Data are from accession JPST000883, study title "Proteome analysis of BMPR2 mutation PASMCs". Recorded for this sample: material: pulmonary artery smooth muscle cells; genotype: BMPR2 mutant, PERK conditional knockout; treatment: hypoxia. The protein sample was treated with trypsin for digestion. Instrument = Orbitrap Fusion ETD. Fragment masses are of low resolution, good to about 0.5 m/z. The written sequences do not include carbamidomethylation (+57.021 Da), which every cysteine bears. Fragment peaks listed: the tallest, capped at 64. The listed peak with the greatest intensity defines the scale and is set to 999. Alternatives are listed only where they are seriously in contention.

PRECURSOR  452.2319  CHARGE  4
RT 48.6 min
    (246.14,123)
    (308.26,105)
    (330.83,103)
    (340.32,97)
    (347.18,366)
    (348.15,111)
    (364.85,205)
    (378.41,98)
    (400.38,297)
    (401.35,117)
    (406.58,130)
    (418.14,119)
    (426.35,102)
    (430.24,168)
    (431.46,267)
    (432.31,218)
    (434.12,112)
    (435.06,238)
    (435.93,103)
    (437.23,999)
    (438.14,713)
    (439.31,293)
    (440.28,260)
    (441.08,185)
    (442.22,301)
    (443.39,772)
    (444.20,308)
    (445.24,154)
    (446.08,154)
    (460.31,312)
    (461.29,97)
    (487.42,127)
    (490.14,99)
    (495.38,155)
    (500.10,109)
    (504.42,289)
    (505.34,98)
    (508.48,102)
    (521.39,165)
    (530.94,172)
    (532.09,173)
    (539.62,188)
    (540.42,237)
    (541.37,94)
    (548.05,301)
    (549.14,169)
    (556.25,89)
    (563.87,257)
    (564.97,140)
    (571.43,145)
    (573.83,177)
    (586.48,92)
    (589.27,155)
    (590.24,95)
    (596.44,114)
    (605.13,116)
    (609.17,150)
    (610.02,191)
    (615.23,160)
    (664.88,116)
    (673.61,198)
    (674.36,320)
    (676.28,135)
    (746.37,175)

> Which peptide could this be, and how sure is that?
KTQEQLASEMAELTAR (0.99)

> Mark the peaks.
ion	m/z
y(2)	246.14
y(3)	347.18
y(4)	460.31
y(5)	589.27
y(9) 2+	504.42
y(11) 2+	596.44
b(5)	615.23
b(6) 2+	364.85
b(7) 2+	400.38
b(9) 2+	508.48
b(10) 2+	573.83
y(4) isotope	461.29

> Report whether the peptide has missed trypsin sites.
The peptide has 1, after K1.